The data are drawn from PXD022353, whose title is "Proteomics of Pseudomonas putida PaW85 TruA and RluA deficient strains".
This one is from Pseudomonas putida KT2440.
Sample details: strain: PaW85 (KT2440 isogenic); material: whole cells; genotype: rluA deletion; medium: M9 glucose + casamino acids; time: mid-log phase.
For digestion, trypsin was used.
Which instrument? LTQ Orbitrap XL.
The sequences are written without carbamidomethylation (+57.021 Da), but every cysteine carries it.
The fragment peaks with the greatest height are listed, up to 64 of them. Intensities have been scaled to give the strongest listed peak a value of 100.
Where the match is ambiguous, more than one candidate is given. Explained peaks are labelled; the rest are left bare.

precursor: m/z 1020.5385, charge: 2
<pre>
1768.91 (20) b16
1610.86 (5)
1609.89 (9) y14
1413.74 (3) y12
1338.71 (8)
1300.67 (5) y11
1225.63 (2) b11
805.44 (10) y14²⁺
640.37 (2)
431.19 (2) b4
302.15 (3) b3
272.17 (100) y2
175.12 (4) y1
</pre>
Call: MGIEPVIDEKLSVEIDPR
Chance of being right: 90%
Mods: none
Molecular formula: C89H150N22O30S
Precursor mass error: +0.8 ppm
Matched intensity: 91%
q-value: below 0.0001
Source protein: UDP-N-acetylglucosamine 1-carboxyvinyltransferase (murA, Q88P88)
Position in protein: 60-77